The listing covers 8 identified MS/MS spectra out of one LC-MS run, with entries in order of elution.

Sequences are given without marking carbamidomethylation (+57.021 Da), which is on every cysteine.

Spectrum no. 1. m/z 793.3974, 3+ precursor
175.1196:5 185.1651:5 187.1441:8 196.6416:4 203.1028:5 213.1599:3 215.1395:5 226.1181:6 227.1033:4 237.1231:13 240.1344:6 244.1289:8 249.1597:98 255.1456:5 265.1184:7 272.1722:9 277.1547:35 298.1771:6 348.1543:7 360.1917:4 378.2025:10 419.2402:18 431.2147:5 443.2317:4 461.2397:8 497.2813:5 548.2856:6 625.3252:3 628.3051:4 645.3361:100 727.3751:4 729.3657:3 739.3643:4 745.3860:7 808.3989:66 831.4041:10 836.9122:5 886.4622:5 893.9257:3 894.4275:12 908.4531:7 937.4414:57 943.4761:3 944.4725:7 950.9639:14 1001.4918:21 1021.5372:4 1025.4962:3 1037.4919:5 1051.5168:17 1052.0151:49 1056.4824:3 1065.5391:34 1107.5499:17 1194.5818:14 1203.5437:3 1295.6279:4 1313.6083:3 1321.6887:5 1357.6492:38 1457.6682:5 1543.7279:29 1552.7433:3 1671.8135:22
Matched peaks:
* 175.1196 = y1 +R
* 272.1722 = y2 +P
* 419.2402 = y3 +F
* 548.2856 = y4 +E
* 645.3361 = y5 +P
* 808.3989 = y6 +Y
* 937.4414 = y7 +E
* 1065.5391 = y8 +K
* 1194.5818 = y9 +E
* 1357.6492 = y10 +Y
* 1543.7279 = y11 +W
* 1671.8135 = y12 +K
* 893.9257 = y13^2 +D
* 1051.5168 = y16^2 +TTL
* 277.1547 = b2 +YL
* 378.2025 = b3 +T
* 1021.5372 = b8
* 255.1456 = y2-NH3
* 628.3051 = y5-NH3
* 360.1917 = b3-H2O
* 461.2397 = b4-H2O
* 1295.6279 = b10-H2O
* 249.1597 = a2
* 187.1441 = internal LT-CO
* 203.1028 = internal TT
* 215.1395 = internal LT
* 227.1033 = internal PE
* 244.1289 = internal DK
* 431.2147 = internal TTLD
Leading candidate: YLTTLDKWYEKEYPEFPR (confident, 99%)
Calculated mass: 2377.1630 Da
Precursor mass error: +3.1 ppm
Matched intensity: 70%
Source protein: V-type proton ATPase catalytic subunit A (SMACR_07533, A0A8S8ZUJ3)

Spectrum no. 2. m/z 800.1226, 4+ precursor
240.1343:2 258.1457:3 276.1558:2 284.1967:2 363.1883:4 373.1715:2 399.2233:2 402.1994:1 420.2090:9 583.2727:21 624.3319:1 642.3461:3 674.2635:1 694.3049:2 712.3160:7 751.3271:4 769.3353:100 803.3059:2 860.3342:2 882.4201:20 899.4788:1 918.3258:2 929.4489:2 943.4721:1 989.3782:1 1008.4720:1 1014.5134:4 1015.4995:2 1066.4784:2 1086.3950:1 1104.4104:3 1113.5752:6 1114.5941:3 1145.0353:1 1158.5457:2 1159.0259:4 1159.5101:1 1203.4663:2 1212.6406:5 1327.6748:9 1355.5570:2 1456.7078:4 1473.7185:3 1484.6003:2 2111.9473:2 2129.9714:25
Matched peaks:
* 276.1558 = y2 +EK
* 363.1883 = y3 +S
* 420.2090 = y4 +G
* 583.2727 = y5 +Y
* 712.3160 = y6 +E
* 769.3353 = y7 +G
* 882.4201 = y8 +L
* 1484.6003 = y13
* 284.1967 = b3 +GLL
* 399.2233 = b4 +D
* 642.3461 = b7 +SGV
* 899.4788 = b9 +KE
* 1014.5134 = b10 +D
* 1113.5752 = b11 +V
* 1212.6406 = b12 +V
* 1327.6748 = b13 +D
* 1456.7078 = b14 +E
* 2129.9714 = b20
* 258.1457 = y2-H2O
* 402.1994 = y4-H2O
* 694.3049 = y6-H2O
* 751.3271 = y7-H2O
* 624.3319 = b7-H2O
* 2111.9473 = b20-H2O
* 373.1715 = internal KED
Leading candidate: GLLDSGVKEDVVDEKEEGDDWLGEYGSEK (confident, 99%)
Calculated mass: 3196.4572 Da
Precursor mass error: +1.3 ppm
Matched intensity: 85%
Source protein: Signal recognition particle receptor subunit beta (SMACR_09603, A0A8S8ZKY3)

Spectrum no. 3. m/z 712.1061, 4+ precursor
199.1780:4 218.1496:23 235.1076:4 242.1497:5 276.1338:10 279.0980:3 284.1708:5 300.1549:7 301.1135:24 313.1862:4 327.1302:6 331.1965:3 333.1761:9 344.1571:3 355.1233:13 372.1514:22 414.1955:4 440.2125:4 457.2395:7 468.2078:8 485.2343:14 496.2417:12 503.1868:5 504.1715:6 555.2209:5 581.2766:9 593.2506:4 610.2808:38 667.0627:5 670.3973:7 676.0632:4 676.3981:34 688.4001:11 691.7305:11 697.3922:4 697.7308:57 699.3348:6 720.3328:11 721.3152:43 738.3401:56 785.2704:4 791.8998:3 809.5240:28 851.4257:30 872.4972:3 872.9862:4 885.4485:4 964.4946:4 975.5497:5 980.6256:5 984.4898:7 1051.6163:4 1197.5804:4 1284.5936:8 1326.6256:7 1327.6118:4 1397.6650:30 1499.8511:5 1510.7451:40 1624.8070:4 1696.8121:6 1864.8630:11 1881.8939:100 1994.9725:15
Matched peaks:
* 218.1496 = y2 +AK
* 333.1761 = y3 +D
* 496.2417 = y4 +Y
* 610.2808 = y5 +N
* 738.3401 = y6 +Q
* 851.4257 = y7 +L
* 301.1135 = b3 +AND
* 372.1514 = b4 +A
* 485.2343 = b5 +I
* 1881.8939 = b17
* 1994.9725 = b18 +L
* 593.2506 = y5-NH3
* 720.3328 = y6-H2O
* 721.3152 = y6-NH3
* 355.1233 = b4-NH3
* 468.2078 = b5-NH3
* 1864.8630 = b17-NH3
* 344.1571 = a4
* 457.2395 = a5
* 242.1497 = internal LQ
* 279.0980 = internal YD
* 300.1549 = internal DAI
* 414.1955 = internal NDAI
Leading candidate: ANDAILAEEKHQGLFEDLLQNYDAK (probable, 90%)
Calculated mass: 2844.3930 Da
Precursor mass error: +0.8 ppm
Matched intensity: 55%
Source protein: adenosine kinase (SMACR_08849, A0A8S8ZX77)

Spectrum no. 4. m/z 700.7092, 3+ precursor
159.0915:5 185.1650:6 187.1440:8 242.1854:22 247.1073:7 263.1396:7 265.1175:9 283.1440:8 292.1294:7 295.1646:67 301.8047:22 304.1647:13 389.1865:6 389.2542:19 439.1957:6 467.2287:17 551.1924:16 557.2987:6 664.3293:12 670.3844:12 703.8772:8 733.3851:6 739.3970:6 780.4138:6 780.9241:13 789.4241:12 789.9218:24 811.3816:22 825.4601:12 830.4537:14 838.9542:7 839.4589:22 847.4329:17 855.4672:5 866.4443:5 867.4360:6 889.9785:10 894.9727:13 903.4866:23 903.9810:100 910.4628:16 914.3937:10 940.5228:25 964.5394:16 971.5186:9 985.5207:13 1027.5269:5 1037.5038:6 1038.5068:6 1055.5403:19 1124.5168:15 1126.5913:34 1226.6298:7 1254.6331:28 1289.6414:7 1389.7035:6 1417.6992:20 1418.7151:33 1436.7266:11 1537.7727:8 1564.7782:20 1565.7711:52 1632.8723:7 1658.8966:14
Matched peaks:
* 295.1646 = y2 +YL
* 964.5394 = y8
* 242.1854 = b2 +IK
* 389.2542 = b3 +F
* 866.4443 = b7
* 1037.5038 = b9 +GN
* 789.4241 = b14^2
* 838.9542 = b15^2 +V
* 903.4866 = b16^2 +E
* 847.4329 = y15-H2O^2
* 780.4138 = b14-H2O^2
* 1658.8966 = b15-H2O
* 830.4537 = b15-NH3^2
* 894.9727 = b16-NH3^2
* 439.1957 = internal FYQ
* 1038.5068 = b9 iso1
Leading candidate: IKFYQADGNVLRATVEYL (probable, 90%)
Calculated mass: 2099.1051 Da
Precursor mass error: +0.3 ppm
Matched intensity: 25%
Source protein: Fruit body lectin homologue (tap1, Q50IV4)

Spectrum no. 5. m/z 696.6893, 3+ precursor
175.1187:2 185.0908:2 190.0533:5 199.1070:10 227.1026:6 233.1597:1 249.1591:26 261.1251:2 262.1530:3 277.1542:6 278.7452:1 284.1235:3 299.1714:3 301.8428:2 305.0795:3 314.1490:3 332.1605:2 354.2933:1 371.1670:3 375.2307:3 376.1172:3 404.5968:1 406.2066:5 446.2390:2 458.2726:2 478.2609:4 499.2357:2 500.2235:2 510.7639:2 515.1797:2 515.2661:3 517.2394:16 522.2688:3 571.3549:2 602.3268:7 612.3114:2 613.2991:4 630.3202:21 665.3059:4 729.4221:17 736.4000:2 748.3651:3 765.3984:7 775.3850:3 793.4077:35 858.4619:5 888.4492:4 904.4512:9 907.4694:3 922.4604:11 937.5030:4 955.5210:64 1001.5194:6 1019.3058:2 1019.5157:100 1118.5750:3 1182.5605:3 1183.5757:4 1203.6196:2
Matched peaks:
* 175.1187 = y1 +R
* 262.1530 = y2 +S
* 375.2307 = y3 +L
* 522.2688 = y4 +M(ox)
* 736.4000 = y6 +TL
* 922.4604 = y8 +EG
* 1019.5157 = y9 +P
* 277.1542 = b2 +LY
* 458.2726 = y4-CH4SO
* 571.3549 = y5-CH4SO
* 729.4221 = y7-CH4SO
* 858.4619 = y8-CH4SO
* 904.4512 = y8-H2O
* 955.5210 = y9-CH4SO
* 1118.5750 = y10-CH4SO
* 249.1591 = a2
* 284.1235 = internal PEG
* 299.1714 = internal GQL
* 314.1490 = internal PSF-H2O
* 332.1605 = internal PSF
* 446.2390 = internal FGQL
* 517.2394 = internal PSFGQ
* 630.3202 = internal PSFGQL
Leading candidate: LYPSFGQLYPEGTLM(ox)LSR (confident, 99%)
Calculated mass: 2087.0398 Da
Precursor mass error: +3.0 ppm
Matched intensity: 67%
Source protein: V-type proton ATPase subunit (SMACR_08273, A0A8S8ZSC8)

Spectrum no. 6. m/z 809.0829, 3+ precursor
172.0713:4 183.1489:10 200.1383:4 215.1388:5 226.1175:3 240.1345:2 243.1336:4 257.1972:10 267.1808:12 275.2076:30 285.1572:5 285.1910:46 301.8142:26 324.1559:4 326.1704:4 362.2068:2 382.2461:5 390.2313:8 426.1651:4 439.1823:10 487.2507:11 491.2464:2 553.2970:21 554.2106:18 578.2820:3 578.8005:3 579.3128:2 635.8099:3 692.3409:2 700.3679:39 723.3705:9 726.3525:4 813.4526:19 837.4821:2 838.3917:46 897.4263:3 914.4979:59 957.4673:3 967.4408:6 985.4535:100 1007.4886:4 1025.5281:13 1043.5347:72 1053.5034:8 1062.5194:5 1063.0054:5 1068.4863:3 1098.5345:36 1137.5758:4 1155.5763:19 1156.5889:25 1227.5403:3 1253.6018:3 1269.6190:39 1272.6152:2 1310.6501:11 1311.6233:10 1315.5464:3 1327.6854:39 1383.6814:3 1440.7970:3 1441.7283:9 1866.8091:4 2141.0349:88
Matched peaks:
* 275.2076 = y2 +KK
* 390.2313 = y3 +D
* 553.2970 = y4 +Y
* 700.3679 = y5 +F
* 813.4526 = y6 +L
* 914.4979 = y7 +T
* 1043.5347 = y8 +E
* 1327.6854 = y11 +GNL
* 1440.7970 = y12 +L
* 2141.0349 = y18
* 285.1910 = b3 +KGV
* 382.2461 = b4 +P
* 723.3705 = b7 +PED
* 838.3917 = b8 +D
* 985.4535 = b9 +F
* 1098.5345 = b10 +L
* 1155.5763 = b11 +G
* 578.2820 = b11^2
* 1269.6190 = b12 +N
* 1025.5281 = y8-H2O
* 1310.6501 = y11-NH3
* 1062.5194 = y18-NH3^2
* 267.1808 = b3-H2O
* 967.4408 = b9-H2O
* 1137.5758 = b11-H2O
* 257.1972 = a3
* 957.4673 = a9
* 172.0713 = internal GN
* 215.1388 = internal TL
* 243.1336 = internal LE
* 285.1572 = internal LGN
* 324.1559 = internal PPE
* 362.2068 = internal TLF
* 426.1651 = internal FYD
* 439.1823 = internal PPED
* 491.2464 = internal ETLF
* 554.2106 = internal PPEDD
* 1156.5889 = b11 iso1
Leading candidate: KGVPPEDDFLGNLETLFYDKK (confident, 99%)
Calculated mass: 2424.2213 Da
Precursor mass error: +2.3 ppm
Matched intensity: 86%
Source protein: beta-glucosidase (SMACR_02293, A0A8S8ZHS7)

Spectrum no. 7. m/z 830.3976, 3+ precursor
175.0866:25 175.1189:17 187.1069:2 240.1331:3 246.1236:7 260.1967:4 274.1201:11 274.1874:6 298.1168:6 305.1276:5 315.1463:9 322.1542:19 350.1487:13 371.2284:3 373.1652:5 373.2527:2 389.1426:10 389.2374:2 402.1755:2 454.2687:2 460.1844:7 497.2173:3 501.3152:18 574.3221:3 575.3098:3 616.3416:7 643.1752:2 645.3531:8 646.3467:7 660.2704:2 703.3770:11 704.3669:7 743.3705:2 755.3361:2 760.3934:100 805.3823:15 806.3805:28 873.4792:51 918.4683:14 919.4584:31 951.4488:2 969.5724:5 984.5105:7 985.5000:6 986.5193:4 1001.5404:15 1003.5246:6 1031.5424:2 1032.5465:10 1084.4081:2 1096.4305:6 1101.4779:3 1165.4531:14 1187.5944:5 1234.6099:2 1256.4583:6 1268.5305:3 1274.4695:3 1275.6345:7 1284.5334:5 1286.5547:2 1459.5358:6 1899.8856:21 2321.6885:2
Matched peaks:
* 175.1189 = y1 +R
* 274.1874 = y2 +V
* 373.2527 = y3 +V
* 501.3152 = y4 +Q
* 616.3416 = y5 +D
* 703.3770 = y6 +S
* 760.3934 = y7 +G
* 873.4792 = y8 +I
* 1001.5404 = y9 +Q
* 350.1487 = b2 +WY
* 497.2173 = b3 +F
* 743.3705 = y7-NH3
* 984.5105 = y9-NH3
* 322.1542 = a2
* 246.1236 = internal SW-CO
* 274.1201 = internal SW
* 315.1463 = internal WQ
* 402.1755 = internal SWQ
Leading candidate: WYFTTGSDSGLSWQIGSDQVVR (confident, 99%)
Calculated mass: 2488.1659 Da
Precursor mass error: +2.0 ppm
Matched intensity: 48%
Source protein: Glutaminase GtaA (SMACR_06286, A0A8S8ZZ04)

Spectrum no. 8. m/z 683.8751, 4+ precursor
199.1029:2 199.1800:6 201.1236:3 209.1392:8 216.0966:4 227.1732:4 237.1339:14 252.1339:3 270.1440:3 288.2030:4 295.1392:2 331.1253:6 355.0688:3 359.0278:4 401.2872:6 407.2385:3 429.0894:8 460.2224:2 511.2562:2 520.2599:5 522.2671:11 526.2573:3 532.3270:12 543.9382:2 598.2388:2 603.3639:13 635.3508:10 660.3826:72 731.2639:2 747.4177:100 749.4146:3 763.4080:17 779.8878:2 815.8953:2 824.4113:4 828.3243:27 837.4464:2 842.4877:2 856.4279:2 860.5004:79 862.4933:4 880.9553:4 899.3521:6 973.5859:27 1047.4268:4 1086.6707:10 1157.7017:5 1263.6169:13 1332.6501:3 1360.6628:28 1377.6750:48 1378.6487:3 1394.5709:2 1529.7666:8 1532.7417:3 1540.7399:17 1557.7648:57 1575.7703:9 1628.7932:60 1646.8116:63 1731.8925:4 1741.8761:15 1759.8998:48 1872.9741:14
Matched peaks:
* 288.2030 = y2 +LR
* 401.2872 = y3 +L
* 532.3270 = y4 +M
* 603.3639 = y5 +A
* 660.3826 = y6 +G
* 747.4177 = y7 +S
* 860.5004 = y8 +L
* 973.5859 = y9 +L
* 1086.6707 = y10 +L
* 1157.7017 = y11 +A
* 237.1339 = b2 +HV
* 407.2385 = b4 +GL
* 522.2671 = b5 +D
* 635.3508 = b6 +I
* 763.4080 = b7 +Q
* 1377.6750 = b13
* 1575.7703 = b15 +PT
* 1646.8116 = b16 +A
* 1759.8998 = b17 +L
* 1872.9741 = b18 +L
* 842.4877 = y8-H2O
* 1557.7648 = b15-H2O
* 1628.7932 = b16-H2O
* 1741.8761 = b17-H2O
* 209.1392 = a2
* 1731.8925 = a17
* 199.1800 = internal LL-CO
* 201.1236 = internal LS
* 216.0966 = internal SGA
* 227.1732 = internal LL
* 252.1339 = internal PTA-H2O
* 270.1440 = internal PTA
Leading candidate: HVGLDIQGKDEANPTALLLSGAMLLR (confident, 99%)
Calculated mass: 2731.4691 Da
Precursor mass error: +0.8 ppm
Matched intensity: 80%
Source protein: Isocitrate dehydrogenase [NAD] subunit 1, mitochondrial (SMACR_01458, A0A8S8ZN47)

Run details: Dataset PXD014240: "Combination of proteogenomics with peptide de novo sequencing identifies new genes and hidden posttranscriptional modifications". Species: Sordaria macrospora. Sample conditions: strain: R19027 (wild type); genotype: wild type; genome: PRJNA391581; material: mycelium; time: 7 days; medium: BMM liquid medium; method: trypsin digestion, pH 8. Protease for the digest: trypsin.